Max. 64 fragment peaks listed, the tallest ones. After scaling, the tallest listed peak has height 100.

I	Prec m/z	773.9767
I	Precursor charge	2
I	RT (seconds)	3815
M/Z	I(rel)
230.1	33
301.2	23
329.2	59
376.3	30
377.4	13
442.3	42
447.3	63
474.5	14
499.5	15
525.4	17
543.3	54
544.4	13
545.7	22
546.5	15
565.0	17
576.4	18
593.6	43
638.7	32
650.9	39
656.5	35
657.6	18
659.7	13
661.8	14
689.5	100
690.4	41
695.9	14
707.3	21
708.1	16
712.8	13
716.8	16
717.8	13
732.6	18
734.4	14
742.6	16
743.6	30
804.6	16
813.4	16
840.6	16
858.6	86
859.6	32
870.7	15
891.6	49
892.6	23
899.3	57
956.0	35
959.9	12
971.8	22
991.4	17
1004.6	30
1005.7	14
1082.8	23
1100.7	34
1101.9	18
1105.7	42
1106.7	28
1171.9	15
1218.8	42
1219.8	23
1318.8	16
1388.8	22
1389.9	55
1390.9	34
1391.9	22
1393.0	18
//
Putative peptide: [TMT6plex]-VLTLSDLEAK[TMT6plex], 0.99
PTMs: a TMT 6/10/11-plex tag on the N-terminus and a TMT 6/10/11-plex tag on K10 | Bonds covered: 9 of 9 | Residues whose order the peaks leave open: none
What each peak is: y4 689.5 | b6 858.6 | y2 447.3 | b1 329.2 | b3 543.3 | y6 891.6 | y9 1218.8 | y8 1105.7 | b2 442.3 | y4 isotope 690.4 | b4 656.5 | b8 1100.7 | b6 isotope 859.6 | y7 1004.6 | b5 743.6 | y1 376.3 | y8 isotope 1106.7 | a1 301.2 | y6 isotope 892.6 | y9 isotope 1219.8 | y3 576.4 | b4 isotope 657.6 | b8 isotope 1101.9 | b3-H2O 525.4 | y5 804.6 | b6-H2O 840.6 | y7 isotope 1005.7 | b3 isotope 544.4

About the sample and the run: In terms of species, the sample is from Pelagomonas calceolata. The study examines how the marine pelagophyte Pelagomonas calceolata acclimates to combined iron and light limitation. Cultures grown at high or low light and iron replete, deplete, or iron-resupplied were sampled at day and night for TMT-labelled proteomics, pooled into five TMT 10-plex sets with internal reference channels and fractionated by high-pH chromatography. Sample details: strain: CCMP1756; material: cells; medium: Aquil synthetic seawater; mixed conditions: iron replete, deplete and resupply at high and low light, day and night, plus pooled reference; fraction: 4. Digestion was done with trypsin. The instrument in this experiment was LTQ Orbitrap Velos; ions were fragmented by CID. The fragment scans are low resolution (about ±0.5 m/z).